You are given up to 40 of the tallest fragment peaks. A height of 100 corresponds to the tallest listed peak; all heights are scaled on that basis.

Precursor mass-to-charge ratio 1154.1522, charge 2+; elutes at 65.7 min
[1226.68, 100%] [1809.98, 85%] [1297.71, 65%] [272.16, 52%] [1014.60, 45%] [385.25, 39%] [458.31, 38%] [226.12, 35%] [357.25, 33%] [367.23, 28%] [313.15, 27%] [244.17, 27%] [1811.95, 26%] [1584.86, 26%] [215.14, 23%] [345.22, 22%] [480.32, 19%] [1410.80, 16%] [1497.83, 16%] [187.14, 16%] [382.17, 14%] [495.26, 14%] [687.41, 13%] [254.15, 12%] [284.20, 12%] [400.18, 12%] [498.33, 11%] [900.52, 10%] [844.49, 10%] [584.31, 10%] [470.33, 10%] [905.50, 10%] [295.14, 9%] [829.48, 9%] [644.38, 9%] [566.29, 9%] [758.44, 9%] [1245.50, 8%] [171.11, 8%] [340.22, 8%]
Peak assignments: int LG 171.11; a(2) 187.14; b(2) 215.14; int PQ 226.12; a(3) 244.17; b(3)-H2O 254.15; b(3) 272.16; int LGL 284.20; int PQS-H2O 295.14; int PQS 313.15; a(4) 357.25; b(4)-H2O 367.23; b(4) 385.25; int PQSS 400.18; y(4) 458.31; a(5) 470.33; b(5)-H2O 480.32; b(5) 498.33; int PQSSIA 584.31; y(6) 644.38; y(8) 844.49; y(18)++ 905.50; y(10) 1014.60; y(12) 1226.68; y(13) 1297.71; y(14) 1410.80; y(15) 1497.83; y(16) 1584.86; y(18) 1809.98
Top candidate: TLGLLPQSSIAPDGITVADLVAR
Posterior probability: 0.99
Molecular formula: C102H175N27O33 | Calculated monoisotopic mass: 2306.2846 Da | Mass error: +2.3 ppm | Explained intensity: 85% | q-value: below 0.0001 | Precursor neutral mass: 2306.290 Da | Stretches of unproven order: T1-L2, P6-Q7, P12-D13, G14-I15, T16-V17, A18-D19, L20-R23

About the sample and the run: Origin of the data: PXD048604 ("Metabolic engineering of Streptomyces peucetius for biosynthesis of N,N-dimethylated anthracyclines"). In terms of species, the sample is from Streptomyces peucetius subsp. caesius. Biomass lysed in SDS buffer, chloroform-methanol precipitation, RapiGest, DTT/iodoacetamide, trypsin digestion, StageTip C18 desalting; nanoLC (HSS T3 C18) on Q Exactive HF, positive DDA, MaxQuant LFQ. Proteolysis was carried out with trypsin. Fragmentation by HCD; spectra measured on Q Exactive HF.